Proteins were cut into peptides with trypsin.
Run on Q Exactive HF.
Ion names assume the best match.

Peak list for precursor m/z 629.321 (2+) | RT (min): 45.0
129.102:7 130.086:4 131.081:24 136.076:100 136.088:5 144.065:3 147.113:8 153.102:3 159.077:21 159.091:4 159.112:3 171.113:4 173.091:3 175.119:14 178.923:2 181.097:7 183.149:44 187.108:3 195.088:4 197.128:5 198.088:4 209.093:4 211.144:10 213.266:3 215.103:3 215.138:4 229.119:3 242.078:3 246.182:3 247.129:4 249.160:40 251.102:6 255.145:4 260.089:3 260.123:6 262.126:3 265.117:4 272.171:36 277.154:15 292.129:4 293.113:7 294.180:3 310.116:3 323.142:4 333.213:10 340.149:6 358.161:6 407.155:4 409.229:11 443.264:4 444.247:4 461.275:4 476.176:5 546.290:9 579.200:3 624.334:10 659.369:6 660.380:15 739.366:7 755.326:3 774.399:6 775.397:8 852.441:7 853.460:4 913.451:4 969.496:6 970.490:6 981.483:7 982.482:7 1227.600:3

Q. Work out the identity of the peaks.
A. 129.102 (y1-H2O); 130.086 (y1-NH3); 136.076 (immonium Y); 147.113 (y1); 246.182 (y2); 249.160 (a2); 277.154 (b2); 333.213 (y3); 340.149 (int. EID-H2O); 358.161 (int. EID); 407.155 (int. DYQ); 443.264 (y4-H2O); 444.247 (y4-NH3); 461.275 (y4); 624.334 (y5); 739.366 (y6); 852.441 (y7); 981.483 (y8); 982.482 (y8 iso1)

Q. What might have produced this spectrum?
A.
1. LYEIDYQSVK, 0.99

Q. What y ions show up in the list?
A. y1, y2, y3, y4, y5, y6, y7 and y8.

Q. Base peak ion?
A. The peak at m/z 136.076 belongs to immonium Y, i.e. the immonium ion of tyrosine.

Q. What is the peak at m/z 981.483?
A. The signal at m/z 981.483 is annotated y8: the last 8 residues (EIDYQSVK), charge 1+.

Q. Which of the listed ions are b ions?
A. b2.